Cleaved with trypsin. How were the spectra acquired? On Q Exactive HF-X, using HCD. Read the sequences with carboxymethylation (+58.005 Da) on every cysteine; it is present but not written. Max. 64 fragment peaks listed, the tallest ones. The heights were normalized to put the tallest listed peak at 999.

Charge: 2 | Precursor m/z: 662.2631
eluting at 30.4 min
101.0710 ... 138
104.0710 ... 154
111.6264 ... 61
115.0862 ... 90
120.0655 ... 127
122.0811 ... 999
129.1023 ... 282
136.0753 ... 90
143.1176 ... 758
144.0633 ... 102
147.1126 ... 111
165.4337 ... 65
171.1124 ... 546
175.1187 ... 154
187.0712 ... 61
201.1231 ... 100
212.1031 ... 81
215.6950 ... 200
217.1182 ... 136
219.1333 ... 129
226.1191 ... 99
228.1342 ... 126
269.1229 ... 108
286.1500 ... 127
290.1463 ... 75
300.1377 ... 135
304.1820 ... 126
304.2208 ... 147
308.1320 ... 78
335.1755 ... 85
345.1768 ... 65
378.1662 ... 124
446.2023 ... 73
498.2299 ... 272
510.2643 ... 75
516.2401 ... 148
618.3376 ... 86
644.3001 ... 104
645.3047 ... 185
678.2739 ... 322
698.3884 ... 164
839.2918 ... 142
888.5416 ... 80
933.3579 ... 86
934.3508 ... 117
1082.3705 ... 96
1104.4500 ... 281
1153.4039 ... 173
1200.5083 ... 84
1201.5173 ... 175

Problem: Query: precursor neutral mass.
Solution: By the relation M = (m/z − 1.00728) × 2, M is 1322.512 Da.

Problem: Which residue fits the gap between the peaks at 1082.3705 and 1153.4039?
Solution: Delta = 71.0334; match: alanine (A) (residue mass 71.0371).

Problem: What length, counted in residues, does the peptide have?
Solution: It has 12 residues.

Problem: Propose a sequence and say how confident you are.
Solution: AVADQCPDSACK
Probability correct: 0.99

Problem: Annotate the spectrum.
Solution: {"y_1": 147.1126, "y_2": 308.1320, "y_6": 678.2739, "y_7": 839.2918, "y_9": 1082.3705, "y_10": 1153.4039, "b_2": 171.1124, "y_1-H2O": 129.1023, "a_2": 143.1176, "Q immonium": 101.0710}

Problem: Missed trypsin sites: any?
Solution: No missed cleavages.